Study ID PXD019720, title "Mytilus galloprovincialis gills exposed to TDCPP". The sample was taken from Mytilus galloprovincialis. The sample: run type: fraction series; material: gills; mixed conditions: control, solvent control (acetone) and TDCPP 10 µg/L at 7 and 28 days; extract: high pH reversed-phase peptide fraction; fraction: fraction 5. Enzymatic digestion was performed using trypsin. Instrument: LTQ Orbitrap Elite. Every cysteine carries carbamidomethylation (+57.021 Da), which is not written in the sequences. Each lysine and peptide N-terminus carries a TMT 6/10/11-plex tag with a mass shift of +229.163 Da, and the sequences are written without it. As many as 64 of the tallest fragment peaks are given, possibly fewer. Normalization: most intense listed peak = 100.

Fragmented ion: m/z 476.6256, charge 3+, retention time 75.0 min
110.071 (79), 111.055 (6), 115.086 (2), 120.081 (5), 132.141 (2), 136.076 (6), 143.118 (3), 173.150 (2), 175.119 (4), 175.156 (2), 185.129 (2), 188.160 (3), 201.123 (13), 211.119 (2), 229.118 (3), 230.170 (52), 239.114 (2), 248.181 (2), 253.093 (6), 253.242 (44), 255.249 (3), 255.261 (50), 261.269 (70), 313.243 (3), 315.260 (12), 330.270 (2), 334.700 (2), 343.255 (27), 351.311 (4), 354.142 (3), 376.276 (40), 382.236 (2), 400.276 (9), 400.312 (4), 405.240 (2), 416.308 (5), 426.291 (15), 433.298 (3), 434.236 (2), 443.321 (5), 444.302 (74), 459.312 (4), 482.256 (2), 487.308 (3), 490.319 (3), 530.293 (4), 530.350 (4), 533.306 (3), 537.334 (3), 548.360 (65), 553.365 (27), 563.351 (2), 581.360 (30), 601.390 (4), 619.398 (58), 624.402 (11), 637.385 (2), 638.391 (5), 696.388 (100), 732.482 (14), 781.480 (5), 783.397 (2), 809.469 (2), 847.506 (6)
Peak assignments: 376.276 y1 +K, 548.360 y3 +AT, 619.398 y4 +A, 732.482 y5 +L, 847.506 y6 +D, 343.255 b1 +I, 444.302 b2 +T, 581.360 b3 +H, 696.388 b4 +D, 809.469 b5 +L, 405.240 b5^2, 459.312 y2-18, 530.350 y3-18, 601.390 y4-18, 426.291 b2-18, 563.351 b3-18, 315.260 a1, 416.308 a2, 553.365 a3, 781.480 a5, 185.129 int. LA, 201.123 int. DL-28, 211.119 int. TH-28, 229.118 int. DL, 239.114 int. TH, 253.093 int. HD, 354.142 int. THD, 110.071 immonium H, 230.170 tag ion
Sequences that fit:
1. ITHDLAATK - 99%
Mods: only the fixed ones
Formula: C58[13C]8H112N14[15N]2O18
Mass error: +0.0 ppm
Protein: 26S proteasome regulatory subunit T5 (MGAL_10B045249, A0A8B6BI87)
Location: 50-58
Taxon: Mytilus galloprovincialis
Stretches of unproven order: A7-T8